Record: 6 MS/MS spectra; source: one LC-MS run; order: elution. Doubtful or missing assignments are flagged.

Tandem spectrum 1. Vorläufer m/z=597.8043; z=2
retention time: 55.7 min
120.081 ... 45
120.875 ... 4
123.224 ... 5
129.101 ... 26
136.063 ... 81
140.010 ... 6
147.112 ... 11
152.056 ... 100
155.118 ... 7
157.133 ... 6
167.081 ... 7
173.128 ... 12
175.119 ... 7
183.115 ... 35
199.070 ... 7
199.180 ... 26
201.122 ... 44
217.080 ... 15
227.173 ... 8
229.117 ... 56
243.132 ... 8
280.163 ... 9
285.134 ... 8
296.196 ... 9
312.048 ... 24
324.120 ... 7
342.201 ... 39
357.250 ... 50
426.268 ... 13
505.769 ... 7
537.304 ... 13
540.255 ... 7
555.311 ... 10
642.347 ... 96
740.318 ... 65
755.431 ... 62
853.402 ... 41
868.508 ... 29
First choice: LDLISES[Phospho]PIK
P(correct): 99%
Alternatives: none close
Formula: C50H88N11O20P; Theoretical neutral mass: 1193.5945 Da; Neutral mass: 1193.594 Da
Assigned peaks:
120.081 ... 45 ?
120.875 ... 4 ?
123.224 ... 5 ?
129.101 ... 26 y1-H2O
136.063 ... 81 ?
140.010 ... 6 ?
147.112 ... 11 y1
152.056 ... 100 ?
155.118 ... 7 ?
157.133 ... 6 ?
167.081 ... 7 ?
173.128 ... 12 ?
175.119 ... 7 ?
183.115 ... 35 ?
199.070 ... 7 SE-H2O internal
199.180 ... 26 LI-CO internal
201.122 ... 44 a2
217.080 ... 15 SE internal
227.173 ... 8 LI internal
229.117 ... 56 b2
243.132 ... 8 ?
280.163 ... 9 ?
285.134 ... 8 ?
296.196 ... 9 ?
312.048 ... 24 ?
324.120 ... 7 ?
342.201 ... 39 b3
357.250 ... 50 y3
426.268 ... 13 y4-H3PO4
505.769 ... 7 ?
537.304 ... 13 ?
540.255 ... 7 ?
555.311 ... 10 y5-H3PO4
642.347 ... 96 y6-H3PO4
740.318 ... 65 y6
755.431 ... 62 y7-H3PO4
853.402 ... 41 y7
868.508 ... 29 y8-H3PO4

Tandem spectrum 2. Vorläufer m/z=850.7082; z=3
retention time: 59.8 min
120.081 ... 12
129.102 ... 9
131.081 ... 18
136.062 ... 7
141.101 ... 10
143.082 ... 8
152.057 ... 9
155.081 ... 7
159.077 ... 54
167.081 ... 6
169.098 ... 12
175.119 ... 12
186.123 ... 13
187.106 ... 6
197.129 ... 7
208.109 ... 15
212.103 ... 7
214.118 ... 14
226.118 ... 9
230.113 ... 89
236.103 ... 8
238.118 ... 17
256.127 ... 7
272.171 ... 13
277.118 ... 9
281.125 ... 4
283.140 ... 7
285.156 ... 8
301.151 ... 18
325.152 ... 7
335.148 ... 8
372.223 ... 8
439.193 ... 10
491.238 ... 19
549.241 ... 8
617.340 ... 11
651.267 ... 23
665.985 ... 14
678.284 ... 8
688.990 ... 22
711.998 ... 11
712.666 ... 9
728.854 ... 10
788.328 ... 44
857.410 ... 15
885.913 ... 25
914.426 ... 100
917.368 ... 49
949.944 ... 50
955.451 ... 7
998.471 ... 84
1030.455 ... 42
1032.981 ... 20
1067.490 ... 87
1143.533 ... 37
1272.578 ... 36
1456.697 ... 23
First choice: SAAASS[Phospho]PAGGGAEALELLEHC[Carbamidomethyl]GVC[Carbamidomethyl]R
P(correct): 98%
Alternatives: none close
Formula: C100H165N32O40PS2; Theoretical neutral mass: 2549.1040 Da; Neutral mass: 2549.103 Da
Assigned peaks:
120.081 ... 12 ?
129.102 ... 9 ?
131.081 ... 18 a2
136.062 ... 7 ?
141.101 ... 10 PA-CO internal
143.082 ... 8 AA internal
152.057 ... 9 ?
155.081 ... 7 ?
159.077 ... 54 b2
167.081 ... 6 ?
169.098 ... 12 PA internal
175.119 ... 12 y1
186.123 ... 13 ?
187.106 ... 6 ?
197.129 ... 7 ?
208.109 ... 15 ?
212.103 ... 7 b3-H2O
214.118 ... 14 AAA internal
226.118 ... 9 PAG internal
230.113 ... 89 b3
236.103 ... 8 ?
238.118 ... 17 ?
256.127 ... 7 ?
272.171 ... 13 ?
277.118 ... 9 ?
281.125 ... 4 ?
283.140 ... 7 b4-H2O
285.156 ... 8 ?
301.151 ... 18 b4
325.152 ... 7 ?
335.148 ... 8 y2
372.223 ... 8 ?
439.193 ... 10 ?
491.238 ... 19 y4
549.241 ... 8 ?
617.340 ... 11 ?
651.267 ... 23 y5
665.985 ... 14 ?
678.284 ... 8 ?
688.990 ... 22 ?
711.998 ... 11 ?
712.666 ... 9 ?
728.854 ... 10 y12^2
788.328 ... 44 y6
857.410 ... 15 y15^2
885.913 ... 25 y16^2
914.426 ... 100 y17^2
917.368 ... 49 y7
949.944 ... 50 y18^2
955.451 ... 7 ?
998.471 ... 84 y19^2
1030.455 ... 42 y8
1032.981 ... 20 y20-H3PO4^2
1067.490 ... 87 ?
1143.533 ... 37 y9
1272.578 ... 36 y10
1456.697 ... 23 y12

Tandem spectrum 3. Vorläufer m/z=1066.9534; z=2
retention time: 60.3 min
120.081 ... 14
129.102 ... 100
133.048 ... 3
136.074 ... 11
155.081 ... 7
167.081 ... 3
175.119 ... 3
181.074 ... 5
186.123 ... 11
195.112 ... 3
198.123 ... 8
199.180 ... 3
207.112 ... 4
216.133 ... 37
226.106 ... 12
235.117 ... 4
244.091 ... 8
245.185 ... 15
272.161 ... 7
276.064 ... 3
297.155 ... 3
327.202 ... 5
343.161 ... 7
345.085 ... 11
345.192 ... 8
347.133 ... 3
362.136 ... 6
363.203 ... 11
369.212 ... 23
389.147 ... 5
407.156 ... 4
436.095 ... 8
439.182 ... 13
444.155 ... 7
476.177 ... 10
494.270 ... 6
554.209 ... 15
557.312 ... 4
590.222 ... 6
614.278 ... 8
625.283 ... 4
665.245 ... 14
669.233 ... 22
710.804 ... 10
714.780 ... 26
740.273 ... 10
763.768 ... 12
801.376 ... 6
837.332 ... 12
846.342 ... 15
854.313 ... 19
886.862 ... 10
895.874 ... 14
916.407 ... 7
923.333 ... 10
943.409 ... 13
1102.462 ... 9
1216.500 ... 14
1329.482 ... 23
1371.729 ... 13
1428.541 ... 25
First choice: FSKPPEDDDANS[Phospho]YENVLI
P(correct): 85%
Alternatives: none close
Formula: C90H134N21O37P; Theoretical neutral mass: 2131.8987 Da; Neutral mass: 2131.892 Da
Assigned peaks:
120.081 ... 14 immonium F
129.102 ... 100 ?
133.048 ... 3 ?
136.074 ... 11 immonium Y
155.081 ... 7 ?
167.081 ... 3 ?
175.119 ... 3 ?
181.074 ... 5 ?
186.123 ... 11 ?
195.112 ... 3 ?
198.123 ... 8 ?
199.180 ... 3 ?
207.112 ... 4 a2
216.133 ... 37 ?
226.106 ... 12 ?
235.117 ... 4 ?
244.091 ... 8 ?
245.185 ... 15 y2
272.161 ... 7 ?
276.064 ... 3 ?
297.155 ... 3 ?
327.202 ... 5 ?
343.161 ... 7 ?
345.085 ... 11 ?
345.192 ... 8 b3-H2O
347.133 ... 3 ?
362.136 ... 6 ?
363.203 ... 11 b3
369.212 ... 23 ?
389.147 ... 5 ?
407.156 ... 4 ?
436.095 ... 8 ?
439.182 ... 13 ?
444.155 ... 7 ?
476.177 ... 10 ?
494.270 ... 6 ?
554.209 ... 15 ?
557.312 ... 4 b5
590.222 ... 6 ?
614.278 ... 8 ?
625.283 ... 4 ?
665.245 ... 14 ?
669.233 ... 22 ?
710.804 ... 10 ?
714.780 ... 26 ?
740.273 ... 10 ?
763.768 ... 12 ?
801.376 ... 6 b7
837.332 ... 12 ?
846.342 ... 15 b15-H3PO4^2
854.313 ... 19 ?
886.862 ... 10 ?
895.874 ... 14 b16-H3PO4^2
916.407 ... 7 b8
923.333 ... 10 ?
943.409 ... 13 ?
1102.462 ... 9 b10
1216.500 ... 14 b11
1329.482 ... 23 ?
1371.729 ... 13 ?
1428.541 ... 25 ?

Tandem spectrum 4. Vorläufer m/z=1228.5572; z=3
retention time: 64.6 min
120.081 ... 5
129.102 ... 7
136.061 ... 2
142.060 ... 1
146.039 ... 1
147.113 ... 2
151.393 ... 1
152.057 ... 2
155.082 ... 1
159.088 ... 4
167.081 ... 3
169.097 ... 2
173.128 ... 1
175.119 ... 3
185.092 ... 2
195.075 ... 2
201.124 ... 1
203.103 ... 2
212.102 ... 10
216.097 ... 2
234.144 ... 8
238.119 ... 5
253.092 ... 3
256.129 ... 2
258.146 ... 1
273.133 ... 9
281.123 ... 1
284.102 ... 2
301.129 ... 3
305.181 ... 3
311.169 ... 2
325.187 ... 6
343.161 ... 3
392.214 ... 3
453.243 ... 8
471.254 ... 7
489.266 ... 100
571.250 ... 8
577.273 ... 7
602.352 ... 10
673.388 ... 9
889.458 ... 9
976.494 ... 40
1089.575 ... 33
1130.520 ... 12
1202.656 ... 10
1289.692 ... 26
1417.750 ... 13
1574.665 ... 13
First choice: NWEDNTEKLEDAESS[Phospho]NPNLQSLLSTDALPSASK
P(correct): 60%
Alternatives: NWEDNTEKLEDAES[Phospho]SNPNLQSLLSTDALPSASK, probability 35%
Same sequence; the site is what is uncertain.
Neutral mass: 3682.650 Da
Assigned peaks (first sequence):
120.081 ... 5 ?
129.102 ... 7 y1-H2O
136.061 ... 2 ?
142.060 ... 1 ?
146.039 ... 1 ?
147.113 ... 2 y1
151.393 ... 1 ?
152.057 ... 2 ?
155.082 ... 1 ?
159.088 ... 4 ?
167.081 ... 3 PS-H2O internal
169.097 ... 2 ?
173.128 ... 1 SL-CO internal
175.119 ... 3 ?
185.092 ... 2 PS internal
195.075 ... 2 ?
201.124 ... 1 SL internal
203.103 ... 2 ?
212.102 ... 10 NP internal
216.097 ... 2 NT internal
234.144 ... 8 y2
238.119 ... 5 PSA-H2O internal
253.092 ... 3 ?
256.129 ... 2 PSA internal
258.146 ... 1 EK internal
273.133 ... 9 a2
281.123 ... 1 ?
284.102 ... 2 b2-NH3
301.129 ... 3 b2
305.181 ... 3 y3
311.169 ... 2 ?
325.187 ... 6 PNL internal
343.161 ... 3 PSAS internal
392.214 ... 3 y4
453.243 ... 8 PNLQ internal
471.254 ... 7 y5-H2O
489.266 ... 100 y5
571.250 ... 8 ?
577.273 ... 7 ?
602.352 ... 10 y6
673.388 ... 9 y7
889.458 ... 9 y9
976.494 ... 40 y10
1089.575 ... 33 y11
1130.520 ... 12 b9
1202.656 ... 10 y12
1289.692 ... 26 y13
1417.750 ... 13 y14
1574.665 ... 13 b13

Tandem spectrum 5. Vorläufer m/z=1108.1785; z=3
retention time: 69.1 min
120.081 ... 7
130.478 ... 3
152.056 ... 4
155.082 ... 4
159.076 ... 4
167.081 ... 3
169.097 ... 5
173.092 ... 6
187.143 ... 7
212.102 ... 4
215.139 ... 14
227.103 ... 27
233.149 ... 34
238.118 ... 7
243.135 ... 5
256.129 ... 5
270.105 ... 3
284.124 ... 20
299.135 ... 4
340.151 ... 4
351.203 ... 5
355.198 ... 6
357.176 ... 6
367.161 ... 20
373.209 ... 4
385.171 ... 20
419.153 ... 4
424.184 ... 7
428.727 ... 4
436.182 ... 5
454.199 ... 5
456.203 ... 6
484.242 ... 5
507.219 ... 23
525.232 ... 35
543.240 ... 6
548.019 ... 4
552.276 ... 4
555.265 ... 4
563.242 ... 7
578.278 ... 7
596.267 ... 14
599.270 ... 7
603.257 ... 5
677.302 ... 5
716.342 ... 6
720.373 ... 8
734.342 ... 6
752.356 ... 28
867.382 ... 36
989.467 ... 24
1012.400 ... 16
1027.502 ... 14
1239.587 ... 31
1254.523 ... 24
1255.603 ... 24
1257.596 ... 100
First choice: LAS[Phospho]PSGSTSSGLEVVAPEGTSAPGGGPGTLDDSATI
P(correct): 25%
Alternatives: LASPSGSTS[Phospho]SGLEVVAPEGTSAPGGGPGTLDDSATI, probability 10%; LASPSGSTSS[Phospho]GLEVVAPEGTSAPGGGPGTLDDSATI, probability 10%; LASPSGS[Phospho]TSSGLEVVAPEGTSAPGGGPGTLDDSATI, probability 5%
Same sequence; the site is what is uncertain.
Neutral mass: 3321.514 Da
Assigned peaks (first sequence):
120.081 ... 7 ?
130.478 ... 3 ?
152.056 ... 4 ?
155.082 ... 4 PG internal
159.076 ... 4 GT internal
167.081 ... 3 ?
169.097 ... 5 AP internal
173.092 ... 6 AT internal
187.143 ... 7 ?
212.102 ... 4 PGG internal
215.139 ... 14 y2-H2O
227.103 ... 27 PE internal
233.149 ... 34 y2
238.118 ... 7 SAP-H2O internal
243.135 ... 5 LE internal
256.129 ... 5 SAP internal
270.105 ... 3 ?
284.124 ... 20 PEG internal
299.135 ... 4 ?
340.151 ... 4 ?
351.203 ... 5 b4-H3PO4
355.198 ... 6 ?
357.176 ... 6 TSAP internal
367.161 ... 20 ?
373.209 ... 4 y4-H2O
385.171 ... 20 PEGT internal
419.153 ... 4 ?
424.184 ... 7 ?
428.727 ... 4 ?
436.182 ... 5 ?
454.199 ... 5 ?
456.203 ... 6 ?
484.242 ... 5 PGTLD internal
507.219 ... 23 ?
525.232 ... 35 ?
543.240 ... 6 PEGTSA internal
548.019 ... 4 ?
552.276 ... 4 ?
555.265 ... 4 ?
563.242 ... 7 ?
578.278 ... 7 ?
596.267 ... 14 ?
599.270 ... 7 PGTLDD internal
603.257 ... 5 y6-H2O
677.302 ... 5 ?
716.342 ... 6 y7-H2O
720.373 ... 8 ?
734.342 ... 6 ?
752.356 ... 28 ?
867.382 ... 36 ?
989.467 ... 24 ?
1012.400 ... 16 b11
1027.502 ... 14 b12-H3PO4
1239.587 ... 31 y14-H2O
1254.523 ... 24 b13
1255.603 ... 24 ?
1257.596 ... 100 y14

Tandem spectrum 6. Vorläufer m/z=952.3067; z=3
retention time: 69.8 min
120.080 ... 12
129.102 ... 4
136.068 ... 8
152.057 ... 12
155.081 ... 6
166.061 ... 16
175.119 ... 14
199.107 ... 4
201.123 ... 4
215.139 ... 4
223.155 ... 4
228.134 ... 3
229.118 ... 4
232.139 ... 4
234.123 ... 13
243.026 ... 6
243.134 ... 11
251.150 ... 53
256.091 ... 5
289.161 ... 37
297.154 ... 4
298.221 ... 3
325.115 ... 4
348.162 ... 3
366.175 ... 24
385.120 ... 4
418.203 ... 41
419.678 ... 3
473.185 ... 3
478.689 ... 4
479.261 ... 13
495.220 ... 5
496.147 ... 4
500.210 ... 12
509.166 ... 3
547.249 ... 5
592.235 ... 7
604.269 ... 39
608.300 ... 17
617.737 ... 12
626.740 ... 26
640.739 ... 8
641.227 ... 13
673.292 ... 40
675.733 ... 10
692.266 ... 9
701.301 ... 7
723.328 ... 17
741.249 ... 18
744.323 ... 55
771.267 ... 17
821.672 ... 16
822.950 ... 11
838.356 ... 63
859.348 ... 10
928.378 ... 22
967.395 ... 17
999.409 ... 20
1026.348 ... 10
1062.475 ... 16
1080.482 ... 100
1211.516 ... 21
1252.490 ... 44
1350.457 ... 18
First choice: IHDLEDDLEMS[Phospho]S[Phospho]DAS[Phospho]DAS[Phospho]GEEGGR
P(correct): 90%
Alternatives: none close
Formula: C99H159N29O59P4S; Theoretical neutral mass: 2853.9004 Da; Neutral mass: 2853.898 Da
Assigned peaks:
120.080 ... 12 ?
129.102 ... 4 ?
136.068 ... 8 ?
152.057 ... 12 ?
155.081 ... 6 ?
166.061 ... 16 ?
175.119 ... 14 y1
199.107 ... 4 ?
201.123 ... 4 DL-CO internal
215.139 ... 4 LE-CO internal
223.155 ... 4 a2
228.134 ... 3 ?
229.118 ... 4 DL internal
232.139 ... 4 y2
234.123 ... 13 ?
243.026 ... 6 ?
243.134 ... 11 LE internal
251.150 ... 53 b2
256.091 ... 5 ?
289.161 ... 37 y3
297.154 ... 4 ?
298.221 ... 3 ?
325.115 ... 4 ?
348.162 ... 3 b3-H2O
366.175 ... 24 b3
385.120 ... 4 ?
418.203 ... 41 y4
419.678 ... 3 b7^2
473.185 ... 3 DLED internal
478.689 ... 4 ?
479.261 ... 13 b4
495.220 ... 5 HDLE internal
496.147 ... 4 ?
500.210 ... 12 ?
509.166 ... 3 ?
547.249 ... 5 y5
592.235 ... 7 ?
604.269 ... 39 y6
608.300 ... 17 b5
617.737 ... 12 ?
626.740 ... 26 ?
640.739 ... 8 ?
641.227 ... 13 ?
673.292 ... 40 y7-H3PO4
675.733 ... 10 ?
692.266 ... 9 ?
701.301 ... 7 ?
723.328 ... 17 b6
741.249 ... 18 ?
744.323 ... 55 y8-H3PO4
771.267 ... 17 y7
821.672 ... 16 ?
822.950 ... 11 ?
838.356 ... 63 b7
859.348 ... 10 y9-H3PO4
928.378 ... 22 ?
967.395 ... 17 ?
999.409 ... 20 ?
1026.348 ... 10 y10-H3PO4
1062.475 ... 16 b9-H2O
1080.482 ... 100 b9
1211.516 ... 21 b10
1252.490 ... 44 ?
1350.457 ... 18 ?

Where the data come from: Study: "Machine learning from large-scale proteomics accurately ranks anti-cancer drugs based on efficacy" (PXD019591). Sample from Homo sapiens. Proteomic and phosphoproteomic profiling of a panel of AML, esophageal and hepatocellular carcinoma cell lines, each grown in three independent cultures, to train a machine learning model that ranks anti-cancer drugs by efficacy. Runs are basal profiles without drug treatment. Recorded for this sample: material: cancer cell line. Proteins were subjected to digestion with trypsin. Run on Q Exactive Plus.